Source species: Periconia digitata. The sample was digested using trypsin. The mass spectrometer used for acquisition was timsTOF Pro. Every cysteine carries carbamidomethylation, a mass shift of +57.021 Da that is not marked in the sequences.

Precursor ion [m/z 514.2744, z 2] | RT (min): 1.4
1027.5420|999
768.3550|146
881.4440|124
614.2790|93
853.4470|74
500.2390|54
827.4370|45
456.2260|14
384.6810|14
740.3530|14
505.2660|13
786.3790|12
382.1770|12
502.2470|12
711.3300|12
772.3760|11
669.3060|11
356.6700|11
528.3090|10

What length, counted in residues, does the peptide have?
It contains 9 residues.

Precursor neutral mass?
The neutral mass is 1026.534 Da, from (m/z − 1.00728) × 2.

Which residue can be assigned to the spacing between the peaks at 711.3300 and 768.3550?
The residue matching the gap of 57.0250 is glycine (G), residue mass 57.0215.

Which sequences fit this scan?
VREDNPGIK (confident, 99%)

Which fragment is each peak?
528.3090,y5
772.3760,y7
500.2390,b4
614.2790,b5
711.3300,b6
768.3550,b7
384.6810,b7 2+
881.4440,b8
456.2260,y8-NH3 2+
853.4470,a8
505.2660,p-H2O 2+
1027.5420,p

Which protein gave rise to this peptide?
Non-histone chromosomal protein 6 (PDIGIT_LOCUS13636, A0A9W4XTV1), residues 89 to 97.

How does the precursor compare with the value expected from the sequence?
Expected m/z 514.2802; deviation -11.2 ppm.